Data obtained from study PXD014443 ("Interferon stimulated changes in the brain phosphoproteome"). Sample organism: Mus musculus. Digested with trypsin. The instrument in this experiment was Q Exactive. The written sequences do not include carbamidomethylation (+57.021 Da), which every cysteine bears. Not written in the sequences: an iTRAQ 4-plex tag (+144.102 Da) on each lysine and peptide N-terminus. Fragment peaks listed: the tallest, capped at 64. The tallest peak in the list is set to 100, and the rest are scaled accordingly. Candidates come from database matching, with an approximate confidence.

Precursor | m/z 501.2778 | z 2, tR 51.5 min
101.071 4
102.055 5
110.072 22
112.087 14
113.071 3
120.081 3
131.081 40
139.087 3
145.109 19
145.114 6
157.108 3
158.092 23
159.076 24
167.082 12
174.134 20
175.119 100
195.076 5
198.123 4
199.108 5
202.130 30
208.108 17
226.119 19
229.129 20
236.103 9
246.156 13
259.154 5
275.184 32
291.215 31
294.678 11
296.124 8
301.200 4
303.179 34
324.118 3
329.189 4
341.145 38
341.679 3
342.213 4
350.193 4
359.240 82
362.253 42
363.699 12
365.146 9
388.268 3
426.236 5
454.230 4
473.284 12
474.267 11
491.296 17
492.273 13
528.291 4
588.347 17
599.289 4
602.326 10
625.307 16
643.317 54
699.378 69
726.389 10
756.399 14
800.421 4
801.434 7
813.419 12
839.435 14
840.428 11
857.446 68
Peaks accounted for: [(175.119, "y1 +R"), (246.156, "y2 +A"), (359.240, "y3 +L"), (474.267, "y4 +D"), (602.326, "y5 +Q"), (699.378, "y6 +P"), (350.193, "y6++"), (800.421, "y7 +T"), (202.130, "b1 +G"), (303.179, "b2 +T"), (528.291, "b4 +PQ"), (643.317, "b5 +D"), (756.399, "b6 +L"), (157.108, "y1-H2O"), (158.092, "y1-NH3"), (229.129, "y2-NH3"), (342.213, "y3-NH3"), (341.679, "y6-NH3++"), (625.307, "b5-H2O"), (174.134, "a1"), (275.184, "a2"), (492.273, "prec-H2O++"), (198.123, "int(PQ-CO)"), (199.108, "int(TP)"), (226.119, "int(PQ)"), (341.145, "int(PQD)"), (454.230, "int(PQDL)"), (101.071, "Imm-Q"), (112.087, "Imm-R-NH3"), (145.109, "tag ion")]
Peptide: GTPQDLAR (prob. 99%)
Mods: only the fixed ones
Formula: C39[13C]3H72N13[15N]O14
Mass error: -1.3 ppm
Backbone bonds with an ion: 7 of 7
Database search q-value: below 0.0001
Species: Mus musculus